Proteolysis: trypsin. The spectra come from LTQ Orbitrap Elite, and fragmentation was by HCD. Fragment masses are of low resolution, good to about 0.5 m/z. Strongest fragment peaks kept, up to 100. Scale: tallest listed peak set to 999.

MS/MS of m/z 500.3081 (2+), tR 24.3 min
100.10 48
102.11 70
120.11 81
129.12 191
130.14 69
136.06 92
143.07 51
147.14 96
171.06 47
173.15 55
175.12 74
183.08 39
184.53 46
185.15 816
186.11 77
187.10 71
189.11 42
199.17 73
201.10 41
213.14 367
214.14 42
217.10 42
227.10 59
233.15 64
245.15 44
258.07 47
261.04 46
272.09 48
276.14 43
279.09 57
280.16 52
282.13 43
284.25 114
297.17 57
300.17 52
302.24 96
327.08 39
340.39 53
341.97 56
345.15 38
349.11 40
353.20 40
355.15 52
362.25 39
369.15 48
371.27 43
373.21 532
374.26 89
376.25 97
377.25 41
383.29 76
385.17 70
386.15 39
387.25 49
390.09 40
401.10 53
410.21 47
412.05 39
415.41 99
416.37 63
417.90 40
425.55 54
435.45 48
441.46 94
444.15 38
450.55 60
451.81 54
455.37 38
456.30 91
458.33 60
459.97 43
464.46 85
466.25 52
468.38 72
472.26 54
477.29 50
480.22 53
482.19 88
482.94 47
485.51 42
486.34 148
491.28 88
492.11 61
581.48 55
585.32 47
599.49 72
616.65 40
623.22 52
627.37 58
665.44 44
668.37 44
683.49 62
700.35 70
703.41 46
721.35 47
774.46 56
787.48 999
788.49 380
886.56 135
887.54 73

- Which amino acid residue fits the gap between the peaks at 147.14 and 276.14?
  The difference is 129.00, which corresponds to glutamate (E), residue mass 129.04.

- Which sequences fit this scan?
  * IVSTILPEK (0.99)

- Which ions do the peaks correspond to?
  129.12 = y1-18, 147.14 = y1, 185.15 = a2, 213.14 = b2, 276.14 = y2, 282.13 = b3-18, 300.17 = b3, 373.21 = y3, 374.26 = y3 13C, 383.29 = b4-18, 486.34 = y4, 491.28 = precursor-18(2+), 627.37 = b6, 700.35 = y6, 787.48 = y7, 788.49 = y7 13C, 886.56 = y8, 887.54 = y8 13C

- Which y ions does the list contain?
  y1, y2, y3, y4, y6, y7 and y8.